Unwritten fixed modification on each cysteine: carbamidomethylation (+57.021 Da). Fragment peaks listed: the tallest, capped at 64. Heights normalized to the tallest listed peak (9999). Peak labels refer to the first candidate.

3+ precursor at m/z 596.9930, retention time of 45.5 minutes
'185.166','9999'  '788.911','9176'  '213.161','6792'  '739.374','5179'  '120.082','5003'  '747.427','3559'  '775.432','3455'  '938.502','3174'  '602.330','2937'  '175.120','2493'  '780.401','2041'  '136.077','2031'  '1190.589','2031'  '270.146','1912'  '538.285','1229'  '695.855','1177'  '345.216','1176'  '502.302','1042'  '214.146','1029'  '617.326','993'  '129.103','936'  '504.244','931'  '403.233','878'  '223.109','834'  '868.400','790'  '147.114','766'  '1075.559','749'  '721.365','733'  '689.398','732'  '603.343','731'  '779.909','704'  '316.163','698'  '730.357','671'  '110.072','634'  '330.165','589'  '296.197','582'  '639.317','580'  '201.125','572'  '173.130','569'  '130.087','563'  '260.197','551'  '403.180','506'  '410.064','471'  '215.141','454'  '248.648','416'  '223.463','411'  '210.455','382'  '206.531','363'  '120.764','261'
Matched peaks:
| m/z | ion |
|---|---|
| 175.120 | y1 |
| 403.233 | y3 |
| 502.302 | y4 |
| 775.432 | y7 |
| 938.502 | y8 |
| 1075.559 | y9 |
| 538.285 | y9++ |
| 1190.589 | y10 |
| 695.855 | y12++ |
| 739.374 | y13++ |
| 788.911 | y14++ |
| 213.161 | b2 |
| 779.909 | y14-H2O++ |
| 780.401 | y14-NH3++ |
| 185.166 | a2 |
| 173.130 | internal-TV-CO |
| 201.125 | internal-TV |
| 110.072 | immonium H |
| 136.077 | immonium Y |
Peptide: LVVSTVN(deam)HYSSVVIDR
ID confidence: 0.99
Calculated mass: 1787.9418 Da | Error: +8.6 ppm | Matched intensity: 64% | Backbone bonds with an ion: 10 of 15 | From protein: Serine/threonine-protein phosphatase 2A regulatory subunit B'' subunit alpha (PPP2R3A, Q06190) | Taxon: Homo sapiens | Precursor neutral mass: 1787.957 Da | Order not shown by the fragments: L1-V2, T5-V6, S10-V12, I14-D15

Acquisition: Sample species: Homo sapiens. The sample was digested using trypsin. MS/MS fragmentation: HCD.